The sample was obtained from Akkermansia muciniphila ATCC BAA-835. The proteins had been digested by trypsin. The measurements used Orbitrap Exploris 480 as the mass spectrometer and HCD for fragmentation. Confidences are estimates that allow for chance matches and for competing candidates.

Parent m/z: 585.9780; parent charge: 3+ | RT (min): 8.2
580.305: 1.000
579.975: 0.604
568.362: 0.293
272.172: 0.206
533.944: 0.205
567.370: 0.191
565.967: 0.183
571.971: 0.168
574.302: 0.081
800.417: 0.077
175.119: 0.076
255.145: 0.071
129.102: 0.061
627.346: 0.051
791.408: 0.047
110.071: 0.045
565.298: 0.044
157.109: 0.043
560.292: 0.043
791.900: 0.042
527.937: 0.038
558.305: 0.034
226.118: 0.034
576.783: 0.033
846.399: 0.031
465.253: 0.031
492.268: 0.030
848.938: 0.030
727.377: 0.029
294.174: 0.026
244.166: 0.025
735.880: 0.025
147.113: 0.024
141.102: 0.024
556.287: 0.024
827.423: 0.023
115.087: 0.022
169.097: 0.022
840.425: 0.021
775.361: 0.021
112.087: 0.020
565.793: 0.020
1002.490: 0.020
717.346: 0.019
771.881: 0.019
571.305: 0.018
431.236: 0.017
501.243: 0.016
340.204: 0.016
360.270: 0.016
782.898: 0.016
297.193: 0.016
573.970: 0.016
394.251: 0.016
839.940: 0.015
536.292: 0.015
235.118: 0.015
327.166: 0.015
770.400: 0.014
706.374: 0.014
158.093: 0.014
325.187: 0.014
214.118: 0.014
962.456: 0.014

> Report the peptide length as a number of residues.
A total of 14 residues.

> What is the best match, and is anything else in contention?
1. REVIEAERADQRQR [98%]

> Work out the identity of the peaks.
175.119 y1+
294.174 y4++
465.253 y7++
565.298 y9++
735.880 y12++
800.417 y13++
533.944 y13+++
627.346 b5+
827.423 b7+
492.268 b8++
727.377 b12++
791.408 b13++
157.109 y1-H2O+
158.093 y1-NH3+
556.287 y9-H2O++
791.900 y13-NH3++
576.783 b10-NH3++
782.898 b13-NH3++
579.975 parent-H2O+++
580.305 parent-NH3+++
112.087 imm. R-NH3